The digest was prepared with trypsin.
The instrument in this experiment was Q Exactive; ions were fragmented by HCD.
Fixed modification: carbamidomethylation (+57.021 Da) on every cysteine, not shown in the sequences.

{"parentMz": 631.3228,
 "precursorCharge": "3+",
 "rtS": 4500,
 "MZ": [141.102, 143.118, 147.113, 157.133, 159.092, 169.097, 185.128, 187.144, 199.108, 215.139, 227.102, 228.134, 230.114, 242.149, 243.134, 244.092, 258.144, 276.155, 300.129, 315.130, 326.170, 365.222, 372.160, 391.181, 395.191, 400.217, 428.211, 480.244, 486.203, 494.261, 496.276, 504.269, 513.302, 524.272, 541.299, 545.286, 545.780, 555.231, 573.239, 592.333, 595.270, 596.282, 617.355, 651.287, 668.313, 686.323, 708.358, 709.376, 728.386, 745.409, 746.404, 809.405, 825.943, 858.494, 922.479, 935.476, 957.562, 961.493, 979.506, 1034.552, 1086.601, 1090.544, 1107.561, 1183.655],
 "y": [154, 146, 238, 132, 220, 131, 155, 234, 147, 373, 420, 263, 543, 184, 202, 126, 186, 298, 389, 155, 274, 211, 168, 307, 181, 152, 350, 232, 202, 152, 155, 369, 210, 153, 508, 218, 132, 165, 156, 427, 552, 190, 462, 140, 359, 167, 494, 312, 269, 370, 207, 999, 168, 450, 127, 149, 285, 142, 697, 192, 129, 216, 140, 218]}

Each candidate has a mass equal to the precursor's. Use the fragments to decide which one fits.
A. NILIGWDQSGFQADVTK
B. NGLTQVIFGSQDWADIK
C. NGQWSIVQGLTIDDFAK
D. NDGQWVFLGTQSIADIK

C; NGQWSIVQGLTIDDFAK. b and y ions with a match: 2 for A, 1 for B, 13 for C and 1 for D.

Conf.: near certain, 99%
Peak annotations:
y_1	147.11
imm W	159.09
b_3	300.13
y_3	365.22
internal QGLT	400.22
y_4	480.24
b_4	486.20
y_10-H2O++	545.29
b_5-H2O	555.23
b_5	573.24
y_5	595.27
b_6-H2O	668.31
b_6	686.32
y_6	708.36
y_7	809.41
y_8	922.48
y_9-H2O	961.49
y_9	979.51
y_10-NH3	1090.54
y_10	1107.56